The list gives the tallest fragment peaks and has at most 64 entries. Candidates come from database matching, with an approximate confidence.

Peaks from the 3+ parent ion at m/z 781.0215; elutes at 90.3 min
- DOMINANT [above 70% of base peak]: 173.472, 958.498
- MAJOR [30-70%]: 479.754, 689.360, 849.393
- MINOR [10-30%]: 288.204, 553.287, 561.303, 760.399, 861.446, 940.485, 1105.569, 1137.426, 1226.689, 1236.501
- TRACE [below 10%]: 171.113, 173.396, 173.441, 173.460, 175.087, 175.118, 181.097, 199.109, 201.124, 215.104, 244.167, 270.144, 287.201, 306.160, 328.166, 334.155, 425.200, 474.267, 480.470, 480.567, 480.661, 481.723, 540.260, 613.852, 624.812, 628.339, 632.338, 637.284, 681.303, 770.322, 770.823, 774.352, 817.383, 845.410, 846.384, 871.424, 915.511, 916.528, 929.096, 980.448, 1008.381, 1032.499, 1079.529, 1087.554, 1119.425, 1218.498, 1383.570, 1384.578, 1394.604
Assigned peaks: {"175.118": "y1", "288.204": "y2", "561.303": "y5", "632.338": "y6", "689.360": "y7", "760.399": "y8", "861.446": "y9", "958.498": "y10", "479.754": "y10^2", "1105.569": "y11", "553.287": "y11^2", "215.104": "b2", "1008.381": "b9", "1137.426": "b10", "1236.501": "b11", "1383.570": "b12", "940.485": "y10-H2O", "1087.554": "y11-H2O", "1119.425": "b10-H2O", "1218.498": "b11-H2O", "171.113": "int PT-CO", "181.097": "int PT-H2O", "199.109": "int PT", "201.124": "int SL", "270.144": "int PTA", "1384.578": "b12 M+1"}
Matches:
1. VDSDSLC[Carboxymethyl]TEEVFPTAGAGTDLR - 99%
Share of listed intensity explained: 54% | Backbone bonds with an ion: 12 of 21 | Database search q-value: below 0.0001 | Order taken from the database: V1-D2, S3-E9, G18-D20
Probable co-eluting peptide: HFSSLSGTYVEDAVPAFTPC[Carboxymethyl]R [z=3] - y5 681.303, b8 817.383, y7 849.393, b9 980.448

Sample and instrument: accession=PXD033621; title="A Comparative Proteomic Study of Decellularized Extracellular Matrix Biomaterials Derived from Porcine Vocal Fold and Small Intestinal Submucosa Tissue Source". The biological material was derived from Sus scrofa. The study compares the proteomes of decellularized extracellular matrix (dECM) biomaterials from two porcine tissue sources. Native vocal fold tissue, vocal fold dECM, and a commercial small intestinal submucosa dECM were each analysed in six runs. The sample: material: vocal fold; treatment: native (not decellularized). The proteins were cleaved with trypsin. Analysis was carried out on Orbitrap Fusion.